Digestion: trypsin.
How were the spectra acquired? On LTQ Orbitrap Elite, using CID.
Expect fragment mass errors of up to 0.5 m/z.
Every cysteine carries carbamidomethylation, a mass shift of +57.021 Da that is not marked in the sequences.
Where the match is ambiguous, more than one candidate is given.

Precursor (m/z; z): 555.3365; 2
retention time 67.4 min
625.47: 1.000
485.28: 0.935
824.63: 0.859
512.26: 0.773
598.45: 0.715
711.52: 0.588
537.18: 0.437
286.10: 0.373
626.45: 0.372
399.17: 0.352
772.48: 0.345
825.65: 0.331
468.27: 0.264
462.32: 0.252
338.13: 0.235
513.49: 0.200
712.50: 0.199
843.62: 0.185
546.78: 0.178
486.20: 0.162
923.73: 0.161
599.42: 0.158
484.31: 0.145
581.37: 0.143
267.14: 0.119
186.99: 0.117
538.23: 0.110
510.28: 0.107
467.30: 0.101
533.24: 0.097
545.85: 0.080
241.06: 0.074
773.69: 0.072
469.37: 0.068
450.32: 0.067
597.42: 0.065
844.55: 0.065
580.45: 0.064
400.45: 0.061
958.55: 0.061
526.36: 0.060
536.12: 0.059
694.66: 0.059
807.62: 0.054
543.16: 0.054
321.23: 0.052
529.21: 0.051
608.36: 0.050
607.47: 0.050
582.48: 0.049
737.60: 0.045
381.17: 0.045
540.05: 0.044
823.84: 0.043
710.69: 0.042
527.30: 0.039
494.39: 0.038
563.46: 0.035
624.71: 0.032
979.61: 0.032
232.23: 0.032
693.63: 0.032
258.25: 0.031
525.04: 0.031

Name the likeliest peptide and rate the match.
DAVLLLFANK[Label:13C(6)] - 0.99

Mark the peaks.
{"b2+": 186.99, "a3+": 258.25, "y2+": 267.14, "b3+": 286.10, "y3-NH3+": 321.23, "y3+": 338.13, "b4-H2O+": 381.17, "b4+": 399.17, "y8++": 462.32, "y4-H2O+": 467.30, "y4-NH3+": 468.27, "y4-NH3+ 13C": 469.37, "a5+": 484.31, "y4+": 485.28, "y4+ 13C": 486.20, "b5-H2O+": 494.39, "b5+": 512.26, "y5-NH3+": 581.37, "y5-NH3+ 13C": 582.48, "a6+": 597.42, "y5+": 598.45, "y5+ 13C": 599.42, "b6-H2O+": 607.47, "b6+": 625.47, "b6+ 13C": 626.45, "y6+": 711.52, "y6+ 13C": 712.50, "b7+": 772.48, "y7-NH3+": 807.62, "y7+": 824.63, "y7+ 13C": 825.65, "b8+": 843.62, "b8+ 13C": 844.55, "y8+": 923.73}

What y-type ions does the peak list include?
y2, y3, y4, y5, y6, y7 and y8.